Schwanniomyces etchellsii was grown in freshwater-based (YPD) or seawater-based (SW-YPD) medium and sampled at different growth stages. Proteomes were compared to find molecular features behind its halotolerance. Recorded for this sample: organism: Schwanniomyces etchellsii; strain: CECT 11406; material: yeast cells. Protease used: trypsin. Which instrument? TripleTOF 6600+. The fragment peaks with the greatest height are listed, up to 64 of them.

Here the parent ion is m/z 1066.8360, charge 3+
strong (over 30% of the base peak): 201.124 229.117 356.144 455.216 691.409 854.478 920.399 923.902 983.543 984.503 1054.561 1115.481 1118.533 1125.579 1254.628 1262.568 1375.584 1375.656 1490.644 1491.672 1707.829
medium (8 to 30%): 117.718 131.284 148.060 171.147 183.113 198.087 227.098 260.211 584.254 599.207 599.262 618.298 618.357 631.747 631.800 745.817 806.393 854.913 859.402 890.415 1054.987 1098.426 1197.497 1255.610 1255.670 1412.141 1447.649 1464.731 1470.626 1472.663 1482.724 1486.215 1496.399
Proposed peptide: EVFSWRDPTQEDPEEVEAAEYGLNFIK (prob. 90%)
Modified residues: none | Calculated mass: 3197.4829 Da | Precursor error: +1.0 ppm | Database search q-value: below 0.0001 | Observed mass: 3197.486 Da | Stretches of unproven order: E1-V2, S4-T9, Q10-D12, E15-V16, A19-E20, G22-K27
Explained peaks:
y6 691.409
y7 854.478
y9 1054.561
y10 1125.579
y11 1254.628
y13 1482.724
y14^2+ 806.393
y15^2+ 854.913
y24^2+ 1412.141
b2 229.117
b9 1118.533
b12 1490.644
b12^2+ 745.817
y13-H2O 1464.731
b12-H2O 1472.663
a2 201.124
internal-PEE 356.144
internal-PEEVE 584.254